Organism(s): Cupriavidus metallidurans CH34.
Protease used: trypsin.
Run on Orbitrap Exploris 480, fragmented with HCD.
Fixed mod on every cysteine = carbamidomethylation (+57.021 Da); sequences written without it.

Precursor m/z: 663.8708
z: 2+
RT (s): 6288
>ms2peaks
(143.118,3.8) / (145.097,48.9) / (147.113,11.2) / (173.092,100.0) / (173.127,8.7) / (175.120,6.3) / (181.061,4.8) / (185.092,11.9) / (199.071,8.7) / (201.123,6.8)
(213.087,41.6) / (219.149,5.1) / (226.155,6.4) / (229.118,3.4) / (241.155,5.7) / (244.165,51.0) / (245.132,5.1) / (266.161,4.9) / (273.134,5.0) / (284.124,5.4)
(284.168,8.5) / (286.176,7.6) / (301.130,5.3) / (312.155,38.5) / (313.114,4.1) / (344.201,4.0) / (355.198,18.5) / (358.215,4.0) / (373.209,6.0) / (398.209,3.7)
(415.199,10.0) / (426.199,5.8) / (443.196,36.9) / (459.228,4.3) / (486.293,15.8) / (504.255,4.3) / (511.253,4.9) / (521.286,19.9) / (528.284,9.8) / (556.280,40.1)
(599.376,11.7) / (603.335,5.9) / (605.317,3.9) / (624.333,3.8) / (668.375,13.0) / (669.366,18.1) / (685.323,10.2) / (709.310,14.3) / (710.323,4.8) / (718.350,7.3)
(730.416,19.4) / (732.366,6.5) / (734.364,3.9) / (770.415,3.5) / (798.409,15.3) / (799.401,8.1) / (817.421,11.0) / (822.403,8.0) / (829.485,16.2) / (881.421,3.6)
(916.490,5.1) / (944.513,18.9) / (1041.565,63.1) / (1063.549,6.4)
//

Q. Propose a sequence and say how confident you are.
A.
#1 TAIPDVMIIEPK [99%]

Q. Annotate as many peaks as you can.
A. 173.092 = b2; 1041.565 = y9; 244.165 = y2; 145.097 = a2; 213.087 = PD internal; 556.280 = PDVMI internal; 312.155 = PDV internal; 443.196 = PDVM internal; 521.286 = y9^2+; 730.416 = y6; 944.513 = y8; 355.198 = y3-18; 669.366 = PDVMII internal; 829.485 = y7; 486.293 = y4; 185.092 = PD-28 internal; 599.376 = y5; 147.113 = y1; 286.176 = b3; 226.155 = y2-18; 373.209 = y3; 245.132 = MI internal; 459.228 = DVMI internal; 358.215 = MII internal; 344.201 = VMI internal

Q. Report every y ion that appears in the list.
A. y1, y2, y3, y4, y5, y6, y7, y8 and y9.

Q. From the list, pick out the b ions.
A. b2 and b3.

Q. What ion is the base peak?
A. m/z 173.092 is identified as b2, representing the first 2 residues (TA), charge 1+.

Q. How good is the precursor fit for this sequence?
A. m/z (calc) = 663.8705; error = +0.4 ppm.